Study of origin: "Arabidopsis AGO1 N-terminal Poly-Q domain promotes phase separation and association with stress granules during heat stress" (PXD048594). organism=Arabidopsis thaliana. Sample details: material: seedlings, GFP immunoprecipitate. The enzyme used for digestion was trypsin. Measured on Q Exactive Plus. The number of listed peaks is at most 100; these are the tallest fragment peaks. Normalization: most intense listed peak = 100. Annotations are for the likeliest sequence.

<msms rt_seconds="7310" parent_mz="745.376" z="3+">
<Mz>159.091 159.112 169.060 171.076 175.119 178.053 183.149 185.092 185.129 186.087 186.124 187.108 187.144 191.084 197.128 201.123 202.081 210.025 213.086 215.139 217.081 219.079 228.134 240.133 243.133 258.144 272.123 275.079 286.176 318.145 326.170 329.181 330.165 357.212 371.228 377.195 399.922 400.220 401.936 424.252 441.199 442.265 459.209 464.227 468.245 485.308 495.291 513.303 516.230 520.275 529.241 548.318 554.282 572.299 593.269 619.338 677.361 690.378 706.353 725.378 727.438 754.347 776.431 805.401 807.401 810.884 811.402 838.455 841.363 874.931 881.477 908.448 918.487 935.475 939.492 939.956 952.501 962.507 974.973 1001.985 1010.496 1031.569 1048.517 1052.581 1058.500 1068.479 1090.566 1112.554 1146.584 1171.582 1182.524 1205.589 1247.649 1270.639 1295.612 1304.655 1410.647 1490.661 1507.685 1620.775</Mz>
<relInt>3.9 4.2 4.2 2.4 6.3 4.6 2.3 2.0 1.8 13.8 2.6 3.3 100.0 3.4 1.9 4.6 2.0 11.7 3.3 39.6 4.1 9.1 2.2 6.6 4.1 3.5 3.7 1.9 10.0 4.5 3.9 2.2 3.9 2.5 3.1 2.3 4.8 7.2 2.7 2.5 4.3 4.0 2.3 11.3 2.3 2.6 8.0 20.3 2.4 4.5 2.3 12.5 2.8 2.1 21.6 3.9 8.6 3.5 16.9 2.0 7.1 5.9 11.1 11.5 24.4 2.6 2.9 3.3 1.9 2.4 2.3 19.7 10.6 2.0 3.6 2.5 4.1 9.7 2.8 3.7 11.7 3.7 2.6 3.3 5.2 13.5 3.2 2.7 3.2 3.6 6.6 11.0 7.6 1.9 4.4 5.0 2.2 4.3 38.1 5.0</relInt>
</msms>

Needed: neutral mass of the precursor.
2233.106 Da; that is (m/z − 1.00728) times 3.

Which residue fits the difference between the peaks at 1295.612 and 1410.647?
The residue matching the gap of 115.035 is aspartate (D), residue mass 115.027.

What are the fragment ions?
  175.119 y1+
  377.195 y3+
  464.227 y4+
  593.269 y5+
  706.353 y6+
  807.401 y7+
  908.448 y8+
  1068.479 y9+
  1182.524 y10+
  1295.612 y11+
  1410.647 y12+
  1507.685 y13+
  754.347 y13++
  1620.775 y14+
  810.884 y14++
  874.931 y15++
  974.973 y17++
  1010.496 y18++
  215.139 b2+
  286.176 b3+
  357.212 b4+
  727.438 b7+
  1490.661 y13-NH3+
  1001.985 y18-NH3++
  197.128 b2-H2O+
  468.245 b5-H2O+
  187.144 a2+
  185.092 internal PD-CO
  185.129 internal IA
  213.086 internal PD
  217.081 internal ES
  228.134 internal LN
  240.133 internal EK-H2O
  243.133 internal IE
  258.144 internal EK
  272.123 internal AAE
  275.079 internal NC[Carbamidomethyl]
  326.170 internal LPD
  329.181 internal AEK
  330.165 internal IES
  371.228 internal EKL
  400.220 internal AAEK
  442.265 internal AEKL

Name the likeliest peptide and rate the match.
TIAAEKLPDLNC[Carbamidomethyl]TTIESAMR
ID confidence: high, 99%

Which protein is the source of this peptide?
Large ribosomal subunit protein uL11c (RPL11, Q9MAP3), residues 176 to 195; the same sequence is also encoded elsewhere (other genes: 1).

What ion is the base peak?
m/z 187.144 = a2+; the first 2 residues (TI), charge 1+, minus CO.

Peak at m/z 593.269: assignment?
m/z 593.269, ion y5+, the last 5 residues (ESAMR), charge 1+.

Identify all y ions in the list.
y1, y3, y4, y5, y6, y7, y8, y9, y10, y11, y12, y13, y14, y15, y17 and y18.